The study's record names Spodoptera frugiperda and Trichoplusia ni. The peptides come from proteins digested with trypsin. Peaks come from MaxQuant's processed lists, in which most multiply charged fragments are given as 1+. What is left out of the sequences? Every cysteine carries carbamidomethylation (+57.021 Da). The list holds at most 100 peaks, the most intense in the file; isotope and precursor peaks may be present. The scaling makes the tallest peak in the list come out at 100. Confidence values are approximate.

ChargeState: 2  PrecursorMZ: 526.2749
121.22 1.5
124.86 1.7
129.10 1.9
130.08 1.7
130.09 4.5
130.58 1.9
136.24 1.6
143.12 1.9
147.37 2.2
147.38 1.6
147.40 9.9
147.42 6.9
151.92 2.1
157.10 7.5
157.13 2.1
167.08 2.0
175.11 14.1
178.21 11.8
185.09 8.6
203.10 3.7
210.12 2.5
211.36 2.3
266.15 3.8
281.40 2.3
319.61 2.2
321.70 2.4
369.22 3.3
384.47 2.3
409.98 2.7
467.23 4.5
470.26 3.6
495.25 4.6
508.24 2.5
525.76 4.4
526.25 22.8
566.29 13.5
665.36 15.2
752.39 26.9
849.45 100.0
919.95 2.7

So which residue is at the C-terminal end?
R = arginine.

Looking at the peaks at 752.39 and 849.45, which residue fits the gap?
They sit 97.06 apart, and that matches proline (P) (residue mass 97.05).

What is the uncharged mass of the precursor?
1050.535 Da, from (m/z − 1.00728) × 2.

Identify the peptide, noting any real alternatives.
* TTPSVVYER (99%)

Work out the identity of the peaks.
849.45 (y7), 752.39 (y6), 665.36 (y5), 175.11 (a2), 566.29 (y4), 185.09 (b2-H2O), 467.23 (y3), 203.10 (b2)

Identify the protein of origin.
Deoxynucleoside kinase (LOC118278144, A0A2H1V7L8, Spodoptera frugiperda), residues 167 to 175 (other genes whose proteins hold it: 1).